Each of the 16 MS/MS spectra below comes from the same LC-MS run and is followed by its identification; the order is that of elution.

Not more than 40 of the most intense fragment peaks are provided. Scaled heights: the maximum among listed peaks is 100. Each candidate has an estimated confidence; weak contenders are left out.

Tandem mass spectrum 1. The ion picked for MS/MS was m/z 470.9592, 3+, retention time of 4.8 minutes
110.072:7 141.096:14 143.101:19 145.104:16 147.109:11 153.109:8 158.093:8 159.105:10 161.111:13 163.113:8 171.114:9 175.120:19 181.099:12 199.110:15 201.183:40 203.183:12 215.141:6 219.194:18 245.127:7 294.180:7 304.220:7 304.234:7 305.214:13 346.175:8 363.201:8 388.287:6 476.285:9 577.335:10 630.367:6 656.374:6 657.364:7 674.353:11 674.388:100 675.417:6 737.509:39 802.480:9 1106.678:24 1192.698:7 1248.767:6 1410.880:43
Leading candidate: [+304.2054]-K[+304.2054]PTITSR (confident, 99%)
Modified residues: an iTRAQ 8-plex tag on the N-terminus and an iTRAQ 8-plex tag on K1; Formula: C48[13C]14H111N17[15N]2O17; Calculated monoisotopic mass: 1409.8816 Da; Bond coverage: 5 of 6; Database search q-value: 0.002
Marked peaks: 158.09 y1-NH3, 175.12 y1, 245.13 y2-NH3, 305.21 whole tag, 346.18 y3-NH3, 363.20 y3, 476.29 y4, 577.34 y5, 656.37 y6-H2O, 657.36 y6-NH3, 674.39 y6

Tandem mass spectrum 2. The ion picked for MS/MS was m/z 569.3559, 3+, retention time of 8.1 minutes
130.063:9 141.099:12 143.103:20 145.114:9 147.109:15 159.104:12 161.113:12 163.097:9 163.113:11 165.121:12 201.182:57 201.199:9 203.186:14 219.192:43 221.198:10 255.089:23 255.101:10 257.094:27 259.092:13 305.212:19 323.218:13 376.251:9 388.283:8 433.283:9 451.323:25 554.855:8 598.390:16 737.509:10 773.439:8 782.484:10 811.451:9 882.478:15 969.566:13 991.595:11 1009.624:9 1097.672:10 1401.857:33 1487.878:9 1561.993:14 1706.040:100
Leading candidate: [+304.2054]-K[+304.2054]GAGSVFK[+304.2054] (fairly confident, 90%)
Modified residues: an iTRAQ 8-plex tag on the N-terminus, an iTRAQ 8-plex tag on K1 and an iTRAQ 8-plex tag on K8; Formula: C57[13C]21H132N19[15N]3O19; Calculated monoisotopic mass: 1705.0655 Da; Bond coverage: 5 of 7; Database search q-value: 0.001
Marked peaks: 305.21 whole tag, 433.28 b3²⁺, 451.32 y1, 554.86 b6²⁺, 598.39 y2, 737.51 b1, 969.57 y7, 991.60 b5-H2O, 1009.62 b5

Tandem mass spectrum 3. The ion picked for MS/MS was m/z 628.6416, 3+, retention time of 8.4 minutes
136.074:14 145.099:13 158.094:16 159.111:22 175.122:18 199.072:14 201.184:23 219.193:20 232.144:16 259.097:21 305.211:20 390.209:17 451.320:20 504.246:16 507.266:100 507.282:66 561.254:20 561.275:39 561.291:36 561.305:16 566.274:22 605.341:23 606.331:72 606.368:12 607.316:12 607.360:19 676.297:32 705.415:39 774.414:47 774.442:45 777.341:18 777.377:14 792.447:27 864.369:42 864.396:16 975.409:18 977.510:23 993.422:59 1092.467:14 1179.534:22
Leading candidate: [+304.2054]-SDVVSVESTDGNSAGR (confident, 99%)
Modified residues: an iTRAQ 8-plex tag on the N-terminus; Formula: C68[13C]7H126N23[15N]O32; Calculated monoisotopic mass: 1882.9175 Da; Bond coverage: 13 of 15; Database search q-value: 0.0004
Marked peaks: 158.09 y1-NH3, 175.12 y1, 232.14 y2, 305.21 whole tag, 390.21 y4, 504.25 y5, 507.27 b2, 561.28 y6, 606.33 b3, 676.30 y7, 705.42 b4, 774.44 b5-H2O, 777.34 y8, 792.45 b5, 864.37 y9, 975.41 y10-H2O, 993.42 y10, 1179.53 y12

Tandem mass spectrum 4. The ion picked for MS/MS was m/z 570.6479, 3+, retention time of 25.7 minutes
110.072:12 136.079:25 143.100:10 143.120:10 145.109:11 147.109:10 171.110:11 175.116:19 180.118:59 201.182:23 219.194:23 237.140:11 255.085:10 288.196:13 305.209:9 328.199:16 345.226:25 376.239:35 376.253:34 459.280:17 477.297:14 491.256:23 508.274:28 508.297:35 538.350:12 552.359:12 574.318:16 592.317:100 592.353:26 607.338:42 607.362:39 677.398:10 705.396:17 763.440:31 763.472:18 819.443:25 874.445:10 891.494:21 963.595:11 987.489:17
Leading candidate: [+304.2054]-ATDLNQGVVYGLR (confident, 99%)
Modified residues: an iTRAQ 8-plex tag on the N-terminus; Formula: C68[13C]7H124N21[15N]O23; Calculated monoisotopic mass: 1708.9415 Da; Bond coverage: 11 of 12; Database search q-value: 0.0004; Protein match: UDP-sulfoquinovose synthase (SQD1, H9L6X4)
Marked peaks: 171.11 internal-GL, 175.12 y1, 288.20 y2, 305.21 whole tag, 328.20 y3-NH3, 345.23 y3, 376.25 b1, 459.28 b2-H2O, 477.30 b2, 491.26 y4-NH3, 508.30 y4, 574.32 b3-H2O, 592.32 b3, 607.36 y5, 705.40 b4, 763.44 y7, 819.44 b5, 891.49 y8, 987.49 b7-NH3

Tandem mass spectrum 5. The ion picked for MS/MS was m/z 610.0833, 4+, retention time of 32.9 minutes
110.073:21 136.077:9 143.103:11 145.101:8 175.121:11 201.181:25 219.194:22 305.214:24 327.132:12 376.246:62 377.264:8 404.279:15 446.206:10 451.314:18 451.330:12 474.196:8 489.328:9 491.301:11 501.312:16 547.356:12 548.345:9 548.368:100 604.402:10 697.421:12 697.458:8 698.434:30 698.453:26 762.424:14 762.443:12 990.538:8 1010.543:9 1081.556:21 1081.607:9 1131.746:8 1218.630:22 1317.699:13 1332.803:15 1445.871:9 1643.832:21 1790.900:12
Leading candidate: [+304.2054]-VSLYQDAHVPDNFVPK[+304.2054] (confident, 99%)
Modified residues: an iTRAQ 8-plex tag on the N-terminus and an iTRAQ 8-plex tag on K16; Formula: C98[13C]14H173N27[15N]2O31; Calculated monoisotopic mass: 2436.3263 Da; Bond coverage: 9 of 15; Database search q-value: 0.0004
Marked peaks: 110.07 imm. H, 136.08 imm. Y, 305.21 whole tag, 404.28 b1, 451.31 y1, 474.20 internal-PDNF, 548.37 y2, 604.40 b3, 1010.54 b6, 1218.63 b8, 1317.70 b9, 1643.83 b12, 1790.90 b13

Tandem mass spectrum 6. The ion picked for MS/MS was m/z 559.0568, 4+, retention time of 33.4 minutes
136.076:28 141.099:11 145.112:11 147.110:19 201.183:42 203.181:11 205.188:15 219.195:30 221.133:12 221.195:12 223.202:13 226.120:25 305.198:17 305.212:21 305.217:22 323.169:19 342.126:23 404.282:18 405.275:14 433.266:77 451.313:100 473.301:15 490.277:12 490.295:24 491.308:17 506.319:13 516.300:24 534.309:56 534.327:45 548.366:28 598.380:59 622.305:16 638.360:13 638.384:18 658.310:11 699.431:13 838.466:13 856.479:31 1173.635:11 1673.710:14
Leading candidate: [+304.2054]-QTPPQFSTIETTFK[+304.2054] (fairly confident, 90%)
Modified residues: an iTRAQ 8-plex tag on the N-terminus and an iTRAQ 8-plex tag on K14; Formula: C88[13C]14H161N23[15N]2O30; Calculated monoisotopic mass: 2232.2252 Da; Bond coverage: 6 of 13; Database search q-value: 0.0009; Protein match: Agglutinin (Ahy_B09g099017, A0A444XSM6)
Marked peaks: 305.21 whole tag, 323.17 internal-PPQ, 405.28 a1, 433.27 b1, 451.31 y1, 506.32 a2, 516.30 b2-H2O, 534.33 b2, 598.38 y2, 658.31 internal-PPQFST, 699.43 y3, 838.47 b5-H2O, 856.48 b5, 1173.64 b8-H2O

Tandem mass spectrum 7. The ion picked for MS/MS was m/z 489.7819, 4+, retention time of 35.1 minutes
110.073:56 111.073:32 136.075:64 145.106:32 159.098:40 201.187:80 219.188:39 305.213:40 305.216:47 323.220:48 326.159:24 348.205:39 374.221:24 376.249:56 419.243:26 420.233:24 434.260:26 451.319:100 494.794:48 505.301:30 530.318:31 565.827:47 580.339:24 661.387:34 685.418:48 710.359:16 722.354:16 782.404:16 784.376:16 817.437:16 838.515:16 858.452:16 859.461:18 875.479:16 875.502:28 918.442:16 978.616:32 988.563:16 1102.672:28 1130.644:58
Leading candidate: [+304.2054]-DRLEGLAAFVEK[+304.2054] (confident, 98%)
Modified residues: an iTRAQ 8-plex tag on the N-terminus and an iTRAQ 8-plex tag on K12; Formula: C74[13C]14H146N22[15N]2O25; Calculated monoisotopic mass: 1955.1301 Da; Bond coverage: 6 of 11; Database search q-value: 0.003; Protein match: Methylglutaconyl-CoA hydratase (Ahy_Scaffold1g107081, A0A444WUL5)
Marked peaks: 305.21 whole tag, 420.23 b1, 451.32 y1, 494.79 b6²⁺, 530.32 b7²⁺, 565.83 b8²⁺, 858.45 b5-NH3, 875.48 b5, 988.56 b6, 1130.64 b8

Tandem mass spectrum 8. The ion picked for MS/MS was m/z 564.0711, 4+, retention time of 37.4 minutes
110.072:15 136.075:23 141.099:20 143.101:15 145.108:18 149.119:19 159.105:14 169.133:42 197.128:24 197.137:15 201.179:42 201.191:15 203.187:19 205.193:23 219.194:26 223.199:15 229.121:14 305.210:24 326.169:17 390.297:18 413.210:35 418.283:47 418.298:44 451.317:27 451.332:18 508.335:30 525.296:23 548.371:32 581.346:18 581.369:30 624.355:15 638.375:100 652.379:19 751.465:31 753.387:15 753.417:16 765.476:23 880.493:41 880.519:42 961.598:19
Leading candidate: [+304.2054]-LYGIEPVESPVLSGGK[+304.2054] (fairly confident, 90%)
Modified residues: an iTRAQ 8-plex tag on the N-terminus and an iTRAQ 8-plex tag on K16; Formula: C89[13C]14H169N23[15N]2O30; Calculated monoisotopic mass: 2252.2878 Da; Bond coverage: 9 of 15
Marked peaks: 136.08 imm. Y, 305.21 whole tag, 326.17 internal-EPV, 390.30 a1, 418.30 b1, 451.32 y1, 508.34 y2, 581.37 b2, 638.38 b3, 751.47 b4, 765.48 y5, 880.52 b5, 961.60 y7

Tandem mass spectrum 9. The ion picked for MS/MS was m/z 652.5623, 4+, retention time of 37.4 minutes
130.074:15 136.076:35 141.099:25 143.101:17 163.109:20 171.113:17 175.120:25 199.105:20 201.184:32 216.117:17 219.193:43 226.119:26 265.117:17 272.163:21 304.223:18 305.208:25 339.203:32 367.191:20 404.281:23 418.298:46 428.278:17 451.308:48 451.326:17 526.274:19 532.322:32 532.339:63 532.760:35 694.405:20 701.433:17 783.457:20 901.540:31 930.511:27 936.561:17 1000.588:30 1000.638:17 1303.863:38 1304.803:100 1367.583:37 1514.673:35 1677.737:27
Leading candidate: [+304.2054]-LNPTAEYFTSDGWYDDRPR (fairly confident, 90%)
Modified residues: an iTRAQ 8-plex tag on the N-terminus; Formula: C110[13C]7H167N30[15N]O37; Calculated monoisotopic mass: 2606.2344 Da; Bond coverage: 7 of 18; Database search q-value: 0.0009; Protein match: 1,4-alpha-glucan-branching enzyme 1, chloroplastic/amyloplastic (Ahy_B06g083189, A0A444YPD7)
Marked peaks: 136.08 imm. Y, 175.12 y1, 418.30 b1, 428.28 y3, 526.27 y4-NH3, 532.34 b2, 783.46 b5-H2O, 930.51 b6, 1367.58 y11, 1514.67 y12, 1677.74 y13

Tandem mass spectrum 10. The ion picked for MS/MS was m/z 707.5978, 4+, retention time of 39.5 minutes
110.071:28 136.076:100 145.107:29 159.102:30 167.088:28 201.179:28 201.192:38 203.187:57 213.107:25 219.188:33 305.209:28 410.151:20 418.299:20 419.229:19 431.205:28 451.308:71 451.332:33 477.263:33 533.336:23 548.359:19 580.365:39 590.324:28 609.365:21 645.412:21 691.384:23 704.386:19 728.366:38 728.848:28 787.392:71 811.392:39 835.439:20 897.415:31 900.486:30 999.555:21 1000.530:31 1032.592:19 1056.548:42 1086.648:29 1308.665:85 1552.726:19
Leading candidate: [+304.2054]-GDYFLVGHDFPSYMDAQEK[+304.2054] (fairly confident, 90%)
Modified residues: an iTRAQ 8-plex tag on the N-terminus and an iTRAQ 8-plex tag on K19; Formula: C115[13C]14H187N29[15N]2O38S; Calculated monoisotopic mass: 2826.3784 Da; Bond coverage: 7 of 18; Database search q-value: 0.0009
Marked peaks: 110.07 imm. H, 136.08 imm. Y, 477.26 b2, 580.37 y2, 691.38 y3-NH3, 728.37 b10²⁺, 787.39 b4, 811.39 b12-H2O²⁺, 900.49 b5, 999.56 b6, 1308.67 b9

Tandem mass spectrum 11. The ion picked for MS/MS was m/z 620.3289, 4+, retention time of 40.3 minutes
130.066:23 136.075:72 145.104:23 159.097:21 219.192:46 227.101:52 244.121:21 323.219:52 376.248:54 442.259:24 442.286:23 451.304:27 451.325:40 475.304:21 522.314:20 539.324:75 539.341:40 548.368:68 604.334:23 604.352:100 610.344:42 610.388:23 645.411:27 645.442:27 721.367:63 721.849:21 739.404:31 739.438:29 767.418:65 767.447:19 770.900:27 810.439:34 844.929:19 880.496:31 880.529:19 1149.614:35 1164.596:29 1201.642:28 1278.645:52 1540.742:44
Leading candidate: [+304.2054]-AVEYLYTGIPEQAEAPPVAR (fairly confident, 90%)
Modified residues: an iTRAQ 8-plex tag on the N-terminus; Formula: C106[13C]7H176N27[15N]O34; Calculated monoisotopic mass: 2477.3109 Da; Bond coverage: 9 of 19; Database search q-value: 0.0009
Marked peaks: 136.08 imm. Y, 376.25 b1, 539.32 y5, 604.35 b3, 739.40 y7, 767.42 b4, 810.44 y8, 880.50 b5, 1164.60 y11, 1201.64 b8

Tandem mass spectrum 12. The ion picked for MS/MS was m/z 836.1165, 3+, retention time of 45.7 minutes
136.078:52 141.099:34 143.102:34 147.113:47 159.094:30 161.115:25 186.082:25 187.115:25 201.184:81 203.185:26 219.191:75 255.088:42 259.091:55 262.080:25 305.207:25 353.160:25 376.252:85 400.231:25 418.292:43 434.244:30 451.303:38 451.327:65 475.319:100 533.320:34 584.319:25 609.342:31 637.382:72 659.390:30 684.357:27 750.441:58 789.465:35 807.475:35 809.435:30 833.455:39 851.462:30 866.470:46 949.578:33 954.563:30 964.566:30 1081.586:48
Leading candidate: [+304.2054]-AVFQTLTTC[+57.0215]VQSTQWK[+304.2054] (fairly confident, 90%)
Modified residues: an iTRAQ 8-plex tag on the N-terminus, carbamidomethylation on C9 and an iTRAQ 8-plex tag on K16; Formula: C98[13C]14H180N28[15N]2O32S; Calculated monoisotopic mass: 2505.3511 Da; Bond coverage: 6 of 15; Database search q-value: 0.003; Protein match: Uncharacterized protein (Ahy_A01g004182, A0A445EVJ7)
Marked peaks: 159.09 imm. W, 376.25 b1, 475.32 b2, 637.38 y2, 750.44 b4, 964.57 b6, 1081.59 y6

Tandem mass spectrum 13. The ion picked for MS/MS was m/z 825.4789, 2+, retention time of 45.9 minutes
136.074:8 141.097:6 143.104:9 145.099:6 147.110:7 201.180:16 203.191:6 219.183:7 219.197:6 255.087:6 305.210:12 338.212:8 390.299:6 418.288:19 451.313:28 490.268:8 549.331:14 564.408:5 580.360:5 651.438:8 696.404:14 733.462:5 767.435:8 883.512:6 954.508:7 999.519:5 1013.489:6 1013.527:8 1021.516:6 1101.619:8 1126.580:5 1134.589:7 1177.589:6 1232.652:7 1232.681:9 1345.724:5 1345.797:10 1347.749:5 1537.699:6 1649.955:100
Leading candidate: [+304.2054]-IMFAMTSIK[+304.2054] (confident, 99%)
Modified residues: an iTRAQ 8-plex tag on the N-terminus and an iTRAQ 8-plex tag on K9; Formula: C61[13C]14H128N16[15N]2O18S2; Calculated monoisotopic mass: 1648.9506 Da; Bond coverage: 6 of 8; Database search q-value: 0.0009
Marked peaks: 305.21 whole tag, 390.30 a1, 418.29 b1, 451.31 y1, 549.33 b2, 651.44 y3, 696.40 b3, 767.44 b4, 883.51 y5, 999.52 b6, 1101.62 y7, 1232.65 y8

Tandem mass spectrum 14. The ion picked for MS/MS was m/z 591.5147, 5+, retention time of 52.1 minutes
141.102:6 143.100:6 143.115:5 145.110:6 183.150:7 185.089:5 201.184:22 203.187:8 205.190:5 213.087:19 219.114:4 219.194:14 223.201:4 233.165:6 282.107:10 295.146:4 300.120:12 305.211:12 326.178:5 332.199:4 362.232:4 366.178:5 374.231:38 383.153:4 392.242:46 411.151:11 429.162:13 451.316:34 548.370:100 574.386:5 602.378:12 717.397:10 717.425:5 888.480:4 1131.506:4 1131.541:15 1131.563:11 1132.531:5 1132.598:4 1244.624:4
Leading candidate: [+304.2054]-SPIDNGADGIAFFIAAPDSEIPK[+304.2054] (fairly confident, 90%)
Modified residues: an iTRAQ 8-plex tag on the N-terminus and an iTRAQ 8-plex tag on K23; Formula: C120[13C]14H209N31[15N]2O41; Calculated monoisotopic mass: 2952.5694 Da; Bond coverage: 8 of 22; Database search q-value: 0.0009
Marked peaks: 213.09 internal-PD, 282.11 internal-PDS-H2O, 300.12 internal-PDS, 305.21 whole tag, 366.18 internal-AFF, 392.24 b1, 429.16 internal-PDSE, 451.32 y1, 548.37 y2, 574.39 a3, 602.38 b3, 717.40 b4, 888.48 b6, 1131.56 b9, 1244.62 b10

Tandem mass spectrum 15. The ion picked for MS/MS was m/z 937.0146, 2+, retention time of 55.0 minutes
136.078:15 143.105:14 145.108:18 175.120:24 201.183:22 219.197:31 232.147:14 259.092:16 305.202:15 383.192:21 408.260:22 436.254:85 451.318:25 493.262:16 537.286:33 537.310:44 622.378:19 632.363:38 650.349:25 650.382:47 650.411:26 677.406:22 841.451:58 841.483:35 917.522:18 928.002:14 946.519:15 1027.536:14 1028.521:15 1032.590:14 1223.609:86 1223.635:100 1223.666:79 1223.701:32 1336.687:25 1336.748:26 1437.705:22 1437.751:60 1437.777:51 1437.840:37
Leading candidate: [+304.2054]-MTLPVADYFSLVGR (fairly confident, 90%)
Modified residues: an iTRAQ 8-plex tag on the N-terminus; Formula: C79[13C]7H137N20[15N]O23S; Calculated monoisotopic mass: 1872.0122 Da; Bond coverage: 6 of 13; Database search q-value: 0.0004
Marked peaks: 136.08 imm. Y, 175.12 y1, 383.19 internal-PVAD, 408.26 a1, 436.25 b1, 537.31 b2, 622.38 a3, 632.36 b3-H2O, 650.38 b3, 841.45 y7, 928.00 precursor-H2O²⁺, 1027.54 y9, 1032.59 b7, 1223.64 y11, 1336.75 y12, 1437.78 y13

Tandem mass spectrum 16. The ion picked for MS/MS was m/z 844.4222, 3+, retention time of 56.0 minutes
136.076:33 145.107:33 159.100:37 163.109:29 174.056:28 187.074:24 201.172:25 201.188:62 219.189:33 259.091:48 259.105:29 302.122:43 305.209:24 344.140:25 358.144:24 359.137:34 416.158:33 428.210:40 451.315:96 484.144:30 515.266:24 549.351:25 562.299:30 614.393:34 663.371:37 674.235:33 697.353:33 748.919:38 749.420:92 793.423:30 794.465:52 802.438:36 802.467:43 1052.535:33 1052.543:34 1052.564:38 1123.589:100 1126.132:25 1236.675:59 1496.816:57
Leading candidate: [+42.0106]-MQGGEEVSIEELASNLSTYK[+304.2054] (fairly confident, 90%)
Modified residues: acetylation on the N-terminus and an iTRAQ 8-plex tag on K20; Formula: C101[13C]7H175N26[15N]O40S; Calculated monoisotopic mass: 2530.2416 Da; Bond coverage: 8 of 19; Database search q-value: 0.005
Marked peaks: 136.08 imm. Y, 174.06 b1, 302.12 b2, 305.21 whole tag, 359.14 b3, 416.16 b4, 451.32 y1, 614.39 y2, 674.24 b6, 802.47 y4

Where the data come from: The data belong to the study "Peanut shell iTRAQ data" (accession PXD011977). Derived from Arachis hypogaea. Sample conditions: run type: fraction series; material: shell; extract: high-pH reversed-phase peptide fraction; itraq channels: mixed treatment conditions. Enzyme used for proteolysis: trypsin. Tandem mass spectra were obtained on TripleTOF 5600.